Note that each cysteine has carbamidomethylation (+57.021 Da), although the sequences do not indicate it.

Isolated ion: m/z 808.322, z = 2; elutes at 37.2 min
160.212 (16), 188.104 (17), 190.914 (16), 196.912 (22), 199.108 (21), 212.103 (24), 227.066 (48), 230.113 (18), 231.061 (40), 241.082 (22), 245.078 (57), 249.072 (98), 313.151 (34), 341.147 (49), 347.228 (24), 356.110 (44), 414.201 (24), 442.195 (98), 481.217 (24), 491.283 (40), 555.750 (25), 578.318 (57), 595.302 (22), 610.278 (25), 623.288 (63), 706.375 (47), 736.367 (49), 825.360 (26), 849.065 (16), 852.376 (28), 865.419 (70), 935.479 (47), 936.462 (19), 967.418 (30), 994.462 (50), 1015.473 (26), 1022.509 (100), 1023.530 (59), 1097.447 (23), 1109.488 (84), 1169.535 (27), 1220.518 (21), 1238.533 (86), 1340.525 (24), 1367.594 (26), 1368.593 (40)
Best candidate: AASNAAHIEEDEEDD (99%)
Theoretical neutral mass: 1614.6282 Da | Intensity explained: 37% | Bonds covered: 8 of 14 | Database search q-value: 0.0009 | Protein match: Programmed cell death protein 4 (BV898_02046, A0A1W0X9C4) | Organism: Hypsibius exemplaris | Neutral mass: 1614.629 Da | Stretches of unproven order: A1-S3, N4-H7
Peak annotations:
b3-H2O: 212.10
b3: 230.11
y2-H2O: 231.06
y2: 249.07
b7: 623.29
b8: 736.37
b9: 865.42
b10: 994.46
b11: 1109.49
b12-H2O: 1220.52
b12: 1238.53
b13: 1367.59
b13 isotope: 1368.59

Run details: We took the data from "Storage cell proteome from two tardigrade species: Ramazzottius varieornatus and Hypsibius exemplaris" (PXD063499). Organisms in this study: Ramazzottius varieornatus and Hypsibius exemplaris. Experimental condition: material: storage cells; treatment: starved 48 h. Enzyme: trypsin. Instrument and fragmentation method: Orbitrap Exploris 480, HCD.